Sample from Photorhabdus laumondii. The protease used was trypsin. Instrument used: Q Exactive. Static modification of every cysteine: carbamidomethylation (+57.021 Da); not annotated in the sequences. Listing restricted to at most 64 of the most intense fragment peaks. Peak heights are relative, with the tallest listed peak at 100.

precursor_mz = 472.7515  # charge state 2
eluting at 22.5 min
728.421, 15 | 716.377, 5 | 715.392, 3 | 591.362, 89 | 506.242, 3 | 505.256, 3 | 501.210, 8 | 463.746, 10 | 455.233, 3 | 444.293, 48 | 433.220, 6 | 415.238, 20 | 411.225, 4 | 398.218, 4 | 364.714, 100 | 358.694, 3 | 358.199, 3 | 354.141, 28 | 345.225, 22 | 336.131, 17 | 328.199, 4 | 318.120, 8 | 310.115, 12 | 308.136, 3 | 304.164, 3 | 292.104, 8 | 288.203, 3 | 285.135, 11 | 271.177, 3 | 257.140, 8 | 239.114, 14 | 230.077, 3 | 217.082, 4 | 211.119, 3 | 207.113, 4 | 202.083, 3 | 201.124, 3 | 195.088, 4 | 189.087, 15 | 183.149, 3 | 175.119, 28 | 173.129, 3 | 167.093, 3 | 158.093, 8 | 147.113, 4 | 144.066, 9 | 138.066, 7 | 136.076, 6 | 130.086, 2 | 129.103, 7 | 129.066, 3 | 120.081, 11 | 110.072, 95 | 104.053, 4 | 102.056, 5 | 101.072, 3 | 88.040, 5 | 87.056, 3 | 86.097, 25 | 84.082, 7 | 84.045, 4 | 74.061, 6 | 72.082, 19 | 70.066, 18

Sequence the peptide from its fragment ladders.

The neutral mass of the precursor (m/z 472.7515, 2+) is 943.488 Da.

With water plus a proton (19.018) as the starting point, the y ladder from the C-terminus reads:
y1 175.119: +156.101 = R
y2 288.203: +113.084 = L/I
y3 345.225: +57.022 = G
y4 444.293: +99.068 = V
y5 591.362: +147.069 = F
y6 728.421: +137.059 = H
From the last y ion to the whole peptide (MH+): 216.07 = a gap (could be D + T, or E + S, in either order)

Start at 1.007 (a proton) and follow the b series from the N-terminus:
b2 217.082: +216.075 = a gap (could be D + T, or E + S, in either order)
b3 354.141: +137.059 = H
b4 501.210: +147.069 = F

These singly charged ions give only part of the sequence: [216.075 Da]HFVGLR. L = Leu or Ile.

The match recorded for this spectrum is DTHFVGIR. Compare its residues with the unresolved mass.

DT weighs 216.075, for the gap of 216.075.
Whole peptide: calculated 943.488 Da, measured 943.488.

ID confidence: 0.99
Interpreted peaks: imm V 72.082, imm T 74.061, imm L/I 86.097, a1 88.040, imm H 110.072, imm F 120.081, y1-NH3 158.093, y1 175.119, a2 189.087, int. TH-CO 211.119, b2 217.082, int. TH 239.114, int. HF-CO 257.140, y2-NH3 271.177, int. HF 285.135, y2 288.203, int. FVG 304.164, y3-NH3 328.199, b3-H2O 336.131, y3 345.225, b3 354.141, y6^2 364.714, y7^2 415.238, y4 444.293, precursor-H2O^2 463.746, b4 501.210, y5 591.362, y6 728.421